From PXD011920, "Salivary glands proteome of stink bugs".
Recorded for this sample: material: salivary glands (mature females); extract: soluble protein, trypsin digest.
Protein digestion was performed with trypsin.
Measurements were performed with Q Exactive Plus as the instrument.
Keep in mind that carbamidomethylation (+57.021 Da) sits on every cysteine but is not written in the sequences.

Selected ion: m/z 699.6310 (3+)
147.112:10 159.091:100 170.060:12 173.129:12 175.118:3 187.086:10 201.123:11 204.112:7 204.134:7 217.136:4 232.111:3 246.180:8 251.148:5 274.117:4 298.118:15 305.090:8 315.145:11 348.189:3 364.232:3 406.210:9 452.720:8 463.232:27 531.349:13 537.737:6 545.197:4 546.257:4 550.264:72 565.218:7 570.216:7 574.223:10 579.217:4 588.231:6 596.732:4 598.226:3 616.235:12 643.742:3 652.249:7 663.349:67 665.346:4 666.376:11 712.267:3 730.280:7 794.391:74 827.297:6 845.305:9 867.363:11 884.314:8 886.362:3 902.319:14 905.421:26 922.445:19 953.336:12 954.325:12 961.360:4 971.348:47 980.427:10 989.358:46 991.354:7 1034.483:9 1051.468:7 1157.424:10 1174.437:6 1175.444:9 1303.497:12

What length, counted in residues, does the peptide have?
Residue count: 18.

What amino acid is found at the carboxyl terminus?
Lysine, K.

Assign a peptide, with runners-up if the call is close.
EYDHANDGSWQMLSGCVK 0.99

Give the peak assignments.
- 147.112: y(1)
- 246.180: y(2)
- 406.210: y(3)
- 463.232: y(4)
- 550.264: y(5)
- 663.349: y(6)
- 794.391: y(7)
- 922.445: y(8)
- 545.197: b(4)
- 616.235: b(5)
- 730.280: b(6)
- 845.305: b(7)
- 902.319: b(8)
- 989.358: b(9)
- 1175.444: b(10)
- 1303.497: b(11)
- 652.249: b(11)++
- 905.421: y(8)-NH3
- 452.720: y(8)-H2O++
- 546.257: y(9)-NH3++
- 598.226: b(5)-H2O
- 712.267: b(6)-H2O
- 827.297: b(7)-H2O
- 884.314: b(8)-H2O
- 971.348: b(9)-H2O
- 1157.424: b(10)-H2O
- 579.217: b(10)-H2O++
- 643.742: b(11)-NH3++
- 961.360: a(9)
- 173.129: int LS-CO
- 201.123: int LS
- 274.117: int SW
- 305.090: int SGC
- 315.145: int WQ
- 159.091: imm. W

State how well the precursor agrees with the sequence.
Since the calculated m/z is 699.6315, the error works out to -0.8 ppm.

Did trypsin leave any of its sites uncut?
No site was missed.

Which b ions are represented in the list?
b4, b5, b6, b7, b8, b9, b10 and b11.

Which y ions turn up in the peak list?
y1, y2, y3, y4, y5, y6, y7 and y8.